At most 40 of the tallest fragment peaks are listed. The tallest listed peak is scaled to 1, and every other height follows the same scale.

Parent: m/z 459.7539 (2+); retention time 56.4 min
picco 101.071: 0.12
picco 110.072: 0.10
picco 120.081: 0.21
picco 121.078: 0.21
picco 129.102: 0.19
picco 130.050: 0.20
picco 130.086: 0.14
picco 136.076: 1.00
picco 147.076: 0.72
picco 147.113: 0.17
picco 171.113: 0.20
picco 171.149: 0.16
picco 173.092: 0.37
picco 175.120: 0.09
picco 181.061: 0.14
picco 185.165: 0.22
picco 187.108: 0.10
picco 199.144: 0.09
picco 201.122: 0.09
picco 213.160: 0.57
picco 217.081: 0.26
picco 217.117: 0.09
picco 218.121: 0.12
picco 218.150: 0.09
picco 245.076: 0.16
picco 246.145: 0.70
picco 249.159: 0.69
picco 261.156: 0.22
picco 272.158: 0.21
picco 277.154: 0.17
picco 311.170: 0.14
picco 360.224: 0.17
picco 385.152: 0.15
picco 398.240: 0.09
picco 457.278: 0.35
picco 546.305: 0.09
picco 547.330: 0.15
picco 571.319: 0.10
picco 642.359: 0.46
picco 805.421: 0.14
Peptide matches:
1) LYANPVNK, 99%
PTMs: none | Theoretical neutral mass: 917.4971 Da | Precursor error: -4.2 ppm | Bonds covered: 7 of 7 | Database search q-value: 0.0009 | From protein: EF1Bgamma class glutathione S-transferase (EF1Bgamma4, A9T682) | Measured neutral mass: 917.493 Da | Residues the ladder does not order: none
Peak annotations: 147.11 -> y1, 261.16 -> y2, 360.22 -> y3, 457.28 -> y4, 571.32 -> y5, 642.36 -> y6, 805.42 -> y7, 277.15 -> b2, 129.10 -> y1-H2O, 130.09 -> y1-NH3, 249.16 -> a2, 311.17 -> int(NPV), 136.08 -> Imm-Y

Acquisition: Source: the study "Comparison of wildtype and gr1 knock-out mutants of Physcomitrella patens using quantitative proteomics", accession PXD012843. The sample material stems from Physcomitrium patens. Sample conditions: material: protonema; treatment: high light; time: 1 h; mixed genotypes: wild type background (plastid roGFP2 sensor line) and gr1 knockout. Digestion enzyme: trypsin. Setup: Q Exactive, HCD.